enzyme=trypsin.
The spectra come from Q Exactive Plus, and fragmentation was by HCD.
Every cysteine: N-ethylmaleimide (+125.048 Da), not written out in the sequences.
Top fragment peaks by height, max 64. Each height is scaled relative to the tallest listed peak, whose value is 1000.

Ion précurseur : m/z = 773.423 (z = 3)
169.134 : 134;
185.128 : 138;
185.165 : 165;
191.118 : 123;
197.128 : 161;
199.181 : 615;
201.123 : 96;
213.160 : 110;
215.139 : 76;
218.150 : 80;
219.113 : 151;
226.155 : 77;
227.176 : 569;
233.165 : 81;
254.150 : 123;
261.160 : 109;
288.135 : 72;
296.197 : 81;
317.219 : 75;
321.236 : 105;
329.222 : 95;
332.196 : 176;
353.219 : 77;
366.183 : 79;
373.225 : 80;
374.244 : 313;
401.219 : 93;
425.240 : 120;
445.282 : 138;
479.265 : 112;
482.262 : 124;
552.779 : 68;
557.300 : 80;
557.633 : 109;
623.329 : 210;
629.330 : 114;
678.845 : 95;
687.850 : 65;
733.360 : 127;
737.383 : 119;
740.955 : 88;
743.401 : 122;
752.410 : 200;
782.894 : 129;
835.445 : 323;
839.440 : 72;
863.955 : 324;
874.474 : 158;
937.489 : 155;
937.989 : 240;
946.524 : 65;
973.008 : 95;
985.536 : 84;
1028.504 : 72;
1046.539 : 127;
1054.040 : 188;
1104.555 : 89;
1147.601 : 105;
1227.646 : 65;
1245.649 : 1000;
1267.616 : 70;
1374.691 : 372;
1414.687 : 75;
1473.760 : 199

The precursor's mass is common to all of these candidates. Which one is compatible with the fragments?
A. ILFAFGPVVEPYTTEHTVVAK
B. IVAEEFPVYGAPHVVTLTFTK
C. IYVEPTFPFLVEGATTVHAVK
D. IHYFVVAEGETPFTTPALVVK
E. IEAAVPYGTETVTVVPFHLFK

A, peptide ILFAFGPVVEPYTTEHTVVAK. How many b and y ions match? 17 for A, 1 for B, 1 for C, 0 for D and 0 for E.

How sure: 0.99
Identified fragments:
  169.134 int PV-CO
  191.118 int FA-CO
  197.128 int PV
  199.181 a2
  201.123 y2-NH3
  218.150 y2
  219.113 int FA
  227.176 b2
  233.165 int LF-CO
  254.150 int GPV
  261.160 int LF
  296.197 int PVV
  317.219 y3
  332.196 int LFA
  353.219 int GPVV
  366.183 int FAF
  374.244 b3
  401.219 int FGPV
  425.240 int PVVE
  445.282 b4
  479.265 int LFAF
  623.329 y11 2+
  678.845 y12-H2O 2+
  687.850 y12 2+
  737.383 y13 2+
  835.445 y15 2+
  863.955 y16 2+
  937.489 y17 2+
  937.989 y17 2+ M+1
  973.008 y18 2+
  985.536 y9
  1046.539 y19 2+
  1227.646 y11-H2O
  1245.649 y11
  1374.691 y12
  1473.760 y13